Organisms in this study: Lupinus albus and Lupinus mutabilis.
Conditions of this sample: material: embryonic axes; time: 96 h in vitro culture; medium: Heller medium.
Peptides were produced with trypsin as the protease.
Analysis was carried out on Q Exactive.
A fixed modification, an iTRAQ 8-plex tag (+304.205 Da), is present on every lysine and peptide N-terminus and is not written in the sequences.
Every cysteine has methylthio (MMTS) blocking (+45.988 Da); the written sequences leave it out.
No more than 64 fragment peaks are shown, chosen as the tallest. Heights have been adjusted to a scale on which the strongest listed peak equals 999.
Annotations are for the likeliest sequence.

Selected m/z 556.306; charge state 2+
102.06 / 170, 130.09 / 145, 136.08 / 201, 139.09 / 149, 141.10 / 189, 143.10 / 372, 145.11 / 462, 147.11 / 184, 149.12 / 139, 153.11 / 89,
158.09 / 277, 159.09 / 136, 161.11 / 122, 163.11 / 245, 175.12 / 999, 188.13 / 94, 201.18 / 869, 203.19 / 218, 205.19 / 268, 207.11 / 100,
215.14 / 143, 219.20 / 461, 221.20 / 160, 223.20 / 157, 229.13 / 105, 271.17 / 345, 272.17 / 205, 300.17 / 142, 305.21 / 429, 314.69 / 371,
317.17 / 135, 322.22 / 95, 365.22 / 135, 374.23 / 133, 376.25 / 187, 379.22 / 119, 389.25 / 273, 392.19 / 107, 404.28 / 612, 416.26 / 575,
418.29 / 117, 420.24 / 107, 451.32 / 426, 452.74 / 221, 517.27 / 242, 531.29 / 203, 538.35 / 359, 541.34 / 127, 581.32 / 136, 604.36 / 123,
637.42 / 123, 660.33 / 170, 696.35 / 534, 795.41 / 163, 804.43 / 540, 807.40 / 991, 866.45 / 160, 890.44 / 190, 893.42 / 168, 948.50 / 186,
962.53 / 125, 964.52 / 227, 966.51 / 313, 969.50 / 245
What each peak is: 175.12 -> y1, 416.26 -> y4, 696.35 -> b3, 158.09 -> y1-NH3, 531.29 -> y5, 660.33 -> y6, 795.41 -> b4, 866.45 -> b5, 300.17 -> y3-NH3, 581.32 -> b2, 229.13 -> y2-NH3
Best match: FEDVAAR 0.99
Elemental formula: C42[13C]7H78N13[15N]O15
Bonds covered: 6 of 6
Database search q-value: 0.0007
Measured neutral mass: 1110.597 Da